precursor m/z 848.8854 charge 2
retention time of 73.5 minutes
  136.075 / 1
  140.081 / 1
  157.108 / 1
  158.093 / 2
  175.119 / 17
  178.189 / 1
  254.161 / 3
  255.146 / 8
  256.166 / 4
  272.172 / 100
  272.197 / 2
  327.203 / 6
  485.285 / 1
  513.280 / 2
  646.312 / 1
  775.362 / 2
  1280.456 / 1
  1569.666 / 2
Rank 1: [Dimethyl]-VQAWYMDESTADPR - fairly high, 90%
Formula: C74H109N19O25S
Calculated monoisotopic mass: 1695.7563 Da
Precursor mass error: -0.0 ppm
Intensity explained: 97%
Cleavages seen: 8 of 13
Observed mass: 1695.756 Da
Order not fixed by the main ion series: Y5-D7, S9-D12
Interpreted peaks:
272.172,y2
175.119,y1
255.146,y2-NH3
327.203,b3
256.166,b2
254.161,y2-H2O
158.093,y1-NH3
775.362,y7
513.280,b4
1569.666,y13
485.285,a4
136.075,imm. Y
646.312,y6
157.108,y1-H2O

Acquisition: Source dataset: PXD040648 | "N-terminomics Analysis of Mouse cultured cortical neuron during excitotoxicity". The sample is from Mus musculus. Recorded for this sample: strain: C57BL/6; material: primary cortical neurons (embryonic, 7 days in vitro); medium: neurobasal medium with B27; extract: N-terminal peptide enrichment (TAILS); fraction: fraction 1. The digestion used trypsin. MS/MS on LTQ Orbitrap, fragmentation by HCD.